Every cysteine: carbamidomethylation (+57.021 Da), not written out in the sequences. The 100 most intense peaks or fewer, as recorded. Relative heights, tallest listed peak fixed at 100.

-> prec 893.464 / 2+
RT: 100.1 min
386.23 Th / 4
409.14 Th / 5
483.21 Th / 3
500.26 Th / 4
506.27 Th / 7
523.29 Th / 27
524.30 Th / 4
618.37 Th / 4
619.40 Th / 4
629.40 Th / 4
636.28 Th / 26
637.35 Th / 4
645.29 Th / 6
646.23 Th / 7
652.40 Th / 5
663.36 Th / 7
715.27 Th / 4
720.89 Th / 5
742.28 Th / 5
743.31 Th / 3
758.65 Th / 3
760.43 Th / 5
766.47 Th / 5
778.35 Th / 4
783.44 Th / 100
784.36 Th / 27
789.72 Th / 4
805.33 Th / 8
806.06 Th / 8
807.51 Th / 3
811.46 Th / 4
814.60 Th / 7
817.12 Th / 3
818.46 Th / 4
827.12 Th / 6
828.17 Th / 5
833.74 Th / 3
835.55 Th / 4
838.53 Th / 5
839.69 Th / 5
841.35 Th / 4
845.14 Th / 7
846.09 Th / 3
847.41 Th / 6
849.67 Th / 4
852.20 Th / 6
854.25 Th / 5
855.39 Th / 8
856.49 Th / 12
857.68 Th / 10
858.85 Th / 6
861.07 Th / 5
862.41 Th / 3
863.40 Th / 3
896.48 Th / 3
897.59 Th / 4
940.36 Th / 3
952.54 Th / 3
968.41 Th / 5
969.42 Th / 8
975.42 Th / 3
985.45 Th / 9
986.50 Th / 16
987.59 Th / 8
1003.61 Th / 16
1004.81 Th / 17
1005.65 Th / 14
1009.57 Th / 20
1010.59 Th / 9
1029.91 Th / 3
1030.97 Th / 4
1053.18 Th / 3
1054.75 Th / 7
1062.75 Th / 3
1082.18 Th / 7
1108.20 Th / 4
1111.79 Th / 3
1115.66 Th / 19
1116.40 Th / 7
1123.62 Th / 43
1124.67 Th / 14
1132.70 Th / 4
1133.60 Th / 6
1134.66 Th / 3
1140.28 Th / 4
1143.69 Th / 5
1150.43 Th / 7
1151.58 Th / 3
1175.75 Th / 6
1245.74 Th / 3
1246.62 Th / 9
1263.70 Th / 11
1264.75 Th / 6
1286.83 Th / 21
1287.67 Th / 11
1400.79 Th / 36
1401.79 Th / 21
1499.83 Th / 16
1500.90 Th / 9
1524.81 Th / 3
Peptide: ASQVNYNLIFLNFDK
Confidence in the match: very strong
Lower-ranked matches: none
PTMs: none | Chemical formula: C83H124N20O24 | Calculated mass: 1784.9097 Da | Organism: Mesomycoplasma hyopneumoniae | Observed mass: 1784.913 Da | Residues the ladder does not order: A1-Q3, N12-F13, D14-K15
Peak labels:
386.23: b4
483.21: b5-NH3
500.26: b5
506.27: y4-NH3
523.29: y4
524.30: y4 iso1
618.37: y5-H2O
636.28: y5
637.35: y5 iso1
645.29: b6-H2O
646.23: b6-NH3
663.36: b6
760.43: b7-NH3
766.47: y6-NH3
783.44: y6
784.36: y6 iso1
896.48: y7
985.45: b9-H2O
986.50: b9-NH3
987.59: b9-NH3 iso1
1003.61: b9
1009.57: y8
1010.59: y8 iso1
1123.62: y9
1124.67: y9 iso1
1132.70: b10-H2O
1133.60: b10-NH3
1134.66: b10-NH3 iso1
1245.74: b11-H2O
1246.62: b11-NH3
1263.70: b11
1264.75: b11 iso1
1286.83: y10
1287.67: y10 iso1
1400.79: y11
1401.79: y11 iso1
1499.83: y12
1500.90: y12 iso1
1524.81: b13

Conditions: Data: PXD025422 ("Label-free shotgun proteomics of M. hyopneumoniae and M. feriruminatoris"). The study's record names Mesomycoplasma hyopneumoniae 232 and Mycoplasma feriruminatoris. Experimental condition: strain: 232; material: cells; medium: Hayflick medium without glucose with 0.5% sodium pyruvate; time: 48 h growth. Protease for the digest: trypsin. Acquired on LTQ Orbitrap Velos with CID. The fragment scans are low resolution (about ±0.5 m/z).